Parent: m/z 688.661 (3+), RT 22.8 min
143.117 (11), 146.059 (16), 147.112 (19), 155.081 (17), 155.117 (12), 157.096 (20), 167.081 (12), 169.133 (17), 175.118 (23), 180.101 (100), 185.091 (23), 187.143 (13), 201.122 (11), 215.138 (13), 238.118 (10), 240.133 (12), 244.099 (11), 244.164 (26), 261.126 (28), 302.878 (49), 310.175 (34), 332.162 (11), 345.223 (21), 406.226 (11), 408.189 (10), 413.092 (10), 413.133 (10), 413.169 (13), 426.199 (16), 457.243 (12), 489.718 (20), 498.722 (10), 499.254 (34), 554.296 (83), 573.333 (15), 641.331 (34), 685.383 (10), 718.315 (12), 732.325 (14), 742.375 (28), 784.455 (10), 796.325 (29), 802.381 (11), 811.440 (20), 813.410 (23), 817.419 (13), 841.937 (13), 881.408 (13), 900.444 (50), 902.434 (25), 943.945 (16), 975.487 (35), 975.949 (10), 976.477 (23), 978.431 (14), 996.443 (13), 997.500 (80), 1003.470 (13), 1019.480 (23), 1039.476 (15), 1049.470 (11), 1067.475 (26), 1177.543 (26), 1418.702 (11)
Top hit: no confident match

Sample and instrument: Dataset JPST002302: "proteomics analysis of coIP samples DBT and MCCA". The sample was sourced from Mus musculus. Experimental condition: treatment: anti-MCCA antibody pull-down. Digest: trypsin. Instrument = Q Exactive; fragmentation = HCD.